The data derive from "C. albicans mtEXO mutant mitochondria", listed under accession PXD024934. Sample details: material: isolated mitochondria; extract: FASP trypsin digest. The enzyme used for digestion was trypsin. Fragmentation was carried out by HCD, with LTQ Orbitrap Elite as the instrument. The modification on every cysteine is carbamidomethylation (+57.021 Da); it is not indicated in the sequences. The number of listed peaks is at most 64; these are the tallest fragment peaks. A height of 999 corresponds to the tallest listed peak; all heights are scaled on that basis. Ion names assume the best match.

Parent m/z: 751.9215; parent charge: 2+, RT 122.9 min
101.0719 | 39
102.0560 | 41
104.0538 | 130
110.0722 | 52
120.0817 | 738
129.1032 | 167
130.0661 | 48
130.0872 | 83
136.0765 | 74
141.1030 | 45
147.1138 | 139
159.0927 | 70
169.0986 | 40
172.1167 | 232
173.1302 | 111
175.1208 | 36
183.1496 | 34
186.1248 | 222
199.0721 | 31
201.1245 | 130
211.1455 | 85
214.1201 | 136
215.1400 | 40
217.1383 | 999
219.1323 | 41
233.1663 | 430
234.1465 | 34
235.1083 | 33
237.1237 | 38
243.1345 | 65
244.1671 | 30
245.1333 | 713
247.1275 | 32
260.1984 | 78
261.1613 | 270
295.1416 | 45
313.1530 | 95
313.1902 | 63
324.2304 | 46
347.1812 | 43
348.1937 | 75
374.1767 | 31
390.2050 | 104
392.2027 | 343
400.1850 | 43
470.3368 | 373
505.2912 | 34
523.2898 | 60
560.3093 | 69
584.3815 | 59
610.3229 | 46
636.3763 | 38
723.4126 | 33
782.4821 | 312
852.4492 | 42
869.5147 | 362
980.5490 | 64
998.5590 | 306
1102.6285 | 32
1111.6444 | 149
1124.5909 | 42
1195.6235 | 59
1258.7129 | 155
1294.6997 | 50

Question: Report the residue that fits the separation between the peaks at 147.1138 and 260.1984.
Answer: Subtraction gives 113.0846, which matches the residue mass of leucine or isoleucine (L/I) (113.0841).

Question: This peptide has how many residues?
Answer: A total of 13 residues.

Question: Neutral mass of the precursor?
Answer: 1501.828 Da; that is (m/z − 1.00728) times 2.

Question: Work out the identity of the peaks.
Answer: {"y1 +K": 147.1138, "y2 +I": 260.1984, "y4 +PL": 470.3368, "y5 +N": 584.3815, "y7 +PT": 782.4821, "y8 +S": 869.5147, "y9 +E": 998.5590, "y10 +L": 1111.6444, "y11 +F": 1258.7129, "b2 +MI": 245.1333, "b3 +F": 392.2027, "b4 +L": 505.2912, "y1-H2O": 129.1032, "y1-NH3": 130.0872, "y9-H2O": 980.5490, "a2": 217.1383, "int PL-CO": 183.1496, "int PL": 211.1455, "int LE-CO": 215.1400, "int IF-CO": 233.1663, "int LE": 243.1345, "int IF": 261.1613, "int PTN-H2O": 295.1416, "int PTN": 313.1530, "int PLI": 324.2304, "int FLE": 390.2050, "int SPTN": 400.1850, "int PTNPL": 523.2898, "int PTNPLI": 636.3763, "imm. E": 102.0560, "imm. M": 104.0538, "imm. F": 120.0817}

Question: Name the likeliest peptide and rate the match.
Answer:
1) MIFLESPTNPLIK - 99%

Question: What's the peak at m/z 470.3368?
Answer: m/z 470.3368: y4, the last 4 residues (PLIK), charge 1+.